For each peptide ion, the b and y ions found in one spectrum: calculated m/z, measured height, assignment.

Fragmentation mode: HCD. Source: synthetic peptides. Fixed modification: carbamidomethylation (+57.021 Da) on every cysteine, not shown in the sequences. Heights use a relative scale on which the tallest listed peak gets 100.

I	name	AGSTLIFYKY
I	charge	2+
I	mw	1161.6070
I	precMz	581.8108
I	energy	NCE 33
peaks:
129.066 (28) [b(2)]
182.081 (52) [y(1)]
216.098 (13) [b(3)]
310.176 (100) [y(2)]
317.146 (8) [b(4)]
367.200 (16) [y(5)^2]
430.230 (20) [b(5)]
473.239 (49) [y(3)]
543.314 (5) [b(6)]
620.308 (80) [y(4)]
733.392 (61) [y(5)]
846.476 (30) [y(6)]
947.524 (16) [y(7)]
1034.556 (12) [y(8)]
1091.577 (9) [y(9)]

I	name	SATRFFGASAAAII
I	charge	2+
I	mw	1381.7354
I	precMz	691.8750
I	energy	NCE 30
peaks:
132.102 (3) [y(1)]
159.076 (3) [b(2)]
245.186 (26) [y(2)]
416.225 (3) [b(4)]
419.714 (4) [b(8)^2]
463.230 (17) [b(9)^2]
498.749 (47) [b(10)^2]
534.267 (59) [b(11)^2]
563.294 (2) [b(5)]
569.786 (12) [b(12)^2]
710.362 (5) [b(6)]
767.383 (3) [b(7)]
838.421 (11) [b(8)]
925.453 (8) [b(9)]
996.490 (17) [b(10)]
1067.527 (22) [b(11)]
1138.564 (100) [b(12)]
1251.648 (4) [b(13)]

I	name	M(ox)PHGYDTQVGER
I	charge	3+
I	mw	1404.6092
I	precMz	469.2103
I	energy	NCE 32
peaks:
175.119 (22) [y(1)]
181.095 (6) [y(3)^2]
230.629 (3) [y(4)^2]
245.095 (3) [b(2)]
304.162 (4) [y(2)]
359.137 (8) [b(6)^2]
361.183 (100) [y(3)]
382.154 (4) [b(3)]
409.661 (9) [b(7)^2]
439.176 (2) [b(4)]
460.251 (84) [y(4)]
473.690 (1) [b(8)^2]
588.310 (14) [y(5)]
602.239 (5) [b(5)]
689.358 (2) [y(6)]
717.266 (15) [b(6)]
818.314 (7) [b(7)]
946.372 (6) [b(8)]

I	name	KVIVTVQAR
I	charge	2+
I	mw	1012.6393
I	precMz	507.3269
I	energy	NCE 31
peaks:
175.119 (3) [y(1)]
228.171 (11) [b(2)]
341.255 (8) [b(3)]
374.215 (3) [y(3)]
440.323 (4) [b(4)]
473.283 (7) [y(4)]
574.331 (36) [y(5)]
673.399 (48) [y(6)]
786.483 (100) [y(7)]
885.552 (35) [y(8)]

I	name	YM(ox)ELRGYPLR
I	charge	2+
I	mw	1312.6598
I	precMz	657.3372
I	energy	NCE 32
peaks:
175.119 (100) [y(1)]
311.106 (6) [b(2)]
385.256 (22) [y(3)]
437.767 (83) [y(7)^2]
440.149 (6) [b(3)]
502.288 (11) [y(8)^2]
605.341 (39) [y(5)]
929.419 (11) [b(7)]
1139.555 (11) [b(9)]

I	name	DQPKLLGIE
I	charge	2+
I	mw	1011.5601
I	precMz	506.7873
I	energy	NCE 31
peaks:
148.060 (65) [y(1)]
244.093 (50) [b(2)]
261.145 (6) [y(2)]
318.166 (2) [y(3)]
385.245 (11) [y(7)^2]
431.250 (2) [y(4)]
544.334 (4) [y(5)]
582.325 (4) [b(5)]
672.429 (3) [y(6)]
695.409 (4) [b(6)]
752.430 (27) [b(7)]
769.482 (100) [y(7)]
865.514 (4) [b(8)]

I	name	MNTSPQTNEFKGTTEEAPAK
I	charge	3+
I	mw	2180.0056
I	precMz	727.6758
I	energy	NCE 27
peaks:
147.113 (3) [y(1)]
246.091 (27) [b(2)]
315.203 (11) [y(3)]
347.138 (11) [b(3)]
386.240 (5) [y(4)]
434.170 (7) [b(4)]
516.272 (3) [y(10)^2]
531.223 (1) [b(5)]
589.806 (2) [y(11)^2]
711.349 (2) [y(13)^2]
745.373 (2) [y(7)]
761.873 (6) [y(14)^2]
825.902 (3) [y(15)^2]
874.429 (100) [y(16)^2]
903.442 (10) [y(9)]
917.945 (37) [y(17)^2]
968.468 (57) [y(18)^2]
1025.490 (21) [y(19)^2]
1031.537 (3) [y(10)]

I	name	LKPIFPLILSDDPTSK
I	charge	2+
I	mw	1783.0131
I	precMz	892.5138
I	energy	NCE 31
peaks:
147.113 (10) [y(1)]
234.145 (7) [y(2)]
242.186 (10) [b(2)]
335.193 (2) [y(3)]
339.239 (5) [b(3)]
432.245 (49) [y(4)]
547.272 (9) [y(5)]
593.322 (12) [y(11)^2]
599.392 (2) [b(5)]
662.299 (5) [y(6)]
666.856 (20) [y(12)^2]
749.331 (19) [y(7)]
771.924 (21) [y(14)^2]
835.972 (7) [y(15)^2]
862.415 (28) [y(8)]
975.499 (18) [y(9)]
1088.583 (8) [y(10)]
1185.636 (100) [y(11)]
1332.705 (38) [y(12)]
1352.782 (4) [b(12)]
1445.789 (6) [y(13)]
1542.841 (36) [y(14)]

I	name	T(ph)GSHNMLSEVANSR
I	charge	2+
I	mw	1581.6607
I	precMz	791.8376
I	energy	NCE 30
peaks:
175.119 (3) [y(1)]
262.151 (6) [y(2)]
376.194 (5) [y(3)]
447.231 (13) [y(4)]
546.299 (14) [y(5)]
629.304 (100) [y(11)^2]
672.820 (3) [y(12)^2]
675.342 (11) [y(6)]
701.331 (10) [y(13)^2]
762.374 (45) [y(7)]
875.458 (35) [y(8)]
1006.499 (31) [y(9)]
1120.542 (38) [y(10)]
1257.600 (4) [y(11)]

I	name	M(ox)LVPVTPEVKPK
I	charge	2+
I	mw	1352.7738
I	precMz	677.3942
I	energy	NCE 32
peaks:
147.113 (1) [y(1)]
244.166 (6) [y(2)]
261.127 (70) [b(2)]
360.195 (100) [b(3)]
372.261 (7) [y(3)]
471.329 (4) [y(4)]
497.800 (8) [y(9)^2]
547.334 (3) [y(10)^2]
556.316 (1) [b(5)]
697.424 (15) [y(6)]
798.472 (8) [y(7)]
897.540 (2) [y(8)]
994.593 (85) [y(9)]
1093.662 (6) [y(10)]